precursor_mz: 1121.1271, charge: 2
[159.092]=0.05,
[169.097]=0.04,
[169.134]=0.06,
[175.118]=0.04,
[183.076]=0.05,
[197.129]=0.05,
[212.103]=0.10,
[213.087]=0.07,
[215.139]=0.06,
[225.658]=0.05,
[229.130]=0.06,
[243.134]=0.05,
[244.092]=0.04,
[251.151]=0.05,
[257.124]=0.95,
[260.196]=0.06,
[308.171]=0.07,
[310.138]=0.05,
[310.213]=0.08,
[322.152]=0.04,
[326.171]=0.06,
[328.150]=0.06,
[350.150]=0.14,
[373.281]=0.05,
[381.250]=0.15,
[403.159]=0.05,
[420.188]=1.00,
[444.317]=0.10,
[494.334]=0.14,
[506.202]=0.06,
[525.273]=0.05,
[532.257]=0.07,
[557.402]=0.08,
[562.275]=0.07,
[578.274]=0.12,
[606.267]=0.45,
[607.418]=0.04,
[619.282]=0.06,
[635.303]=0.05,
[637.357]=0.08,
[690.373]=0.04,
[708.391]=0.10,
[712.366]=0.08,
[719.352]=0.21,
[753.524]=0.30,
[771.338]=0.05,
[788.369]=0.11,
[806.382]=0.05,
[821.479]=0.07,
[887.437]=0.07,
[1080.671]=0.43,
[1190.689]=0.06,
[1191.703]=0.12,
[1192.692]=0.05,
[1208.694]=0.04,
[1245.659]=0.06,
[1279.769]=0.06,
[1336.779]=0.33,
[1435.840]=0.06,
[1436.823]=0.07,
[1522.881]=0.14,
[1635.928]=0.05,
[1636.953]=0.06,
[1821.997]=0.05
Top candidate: (+57.02)-AQYWLSVGAQPTEPVLAILK
Est. probability: 40%
Precursor neutral mass: 2240.240 Da
Peak assignments: 159.09 is imm. W | 169.13 is int. PV-CO | 197.13 is int. PV | 229.13 is a2 | 257.12 is b2 | 260.20 is y2 | 310.14 is int. PTE-H2O | 310.21 is int. PVL | 326.17 is int. EPV | 328.15 is int. PTE | 350.15 is int. YW | 373.28 is y3 | 381.25 is int. PVLA | 403.16 is b3-NH3 | 420.19 is b3 | 444.32 is y4 | 494.33 is int. PVLAI | 557.40 is y5 | 578.27 is a4 | 606.27 is b4 | 607.42 is int. PVLAIL | 637.36 is int. PTEPVL | 719.35 is b5 | 753.52 is y7 | 788.37 is b6-H2O | 806.38 is b6 | 887.44 is b7-H2O | 1080.67 is y10 | 1191.70 is y11-NH3 | 1279.77 is y12 | 1336.78 is y13 | 1435.84 is y14 | 1522.88 is y15

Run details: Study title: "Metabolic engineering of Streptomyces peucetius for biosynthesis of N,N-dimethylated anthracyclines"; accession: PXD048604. The specimen is from Streptomyces peucetius subsp. caesius. The digestion used trypsin. Instrument and fragmentation method: Q Exactive HF, HCD.